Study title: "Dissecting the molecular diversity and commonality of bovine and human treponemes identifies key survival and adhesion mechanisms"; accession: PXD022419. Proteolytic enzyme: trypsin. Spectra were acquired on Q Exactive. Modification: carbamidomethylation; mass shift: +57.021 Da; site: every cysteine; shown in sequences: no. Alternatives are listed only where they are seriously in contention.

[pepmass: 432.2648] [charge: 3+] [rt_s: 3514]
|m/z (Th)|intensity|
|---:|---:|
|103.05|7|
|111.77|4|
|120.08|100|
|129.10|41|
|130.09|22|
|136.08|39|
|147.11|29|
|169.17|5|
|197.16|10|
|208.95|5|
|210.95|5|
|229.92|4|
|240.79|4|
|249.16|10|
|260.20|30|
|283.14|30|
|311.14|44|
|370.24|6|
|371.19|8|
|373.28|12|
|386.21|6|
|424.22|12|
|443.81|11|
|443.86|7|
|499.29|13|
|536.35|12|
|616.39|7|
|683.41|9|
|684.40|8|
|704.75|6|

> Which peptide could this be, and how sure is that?
- KQEIIFYILK 0.99

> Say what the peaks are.
b2-H2O++ = 120.08, y1-H2O = 129.10, y1-NH3 = 130.09, Imm-Y = 136.08, y1 = 147.11, y2 = 260.20, internal FY-CO = 283.14, internal FY = 311.14, internal QEI = 371.19, y3 = 373.28, b3 = 386.21, internal IFY = 424.22, b4 = 499.29, y4 = 536.35, y5 = 683.41

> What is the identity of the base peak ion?
The annotation at m/z 120.08 is b2-H2O++, which stands for the first 2 residues (KQ), charge 2+ after loss of water.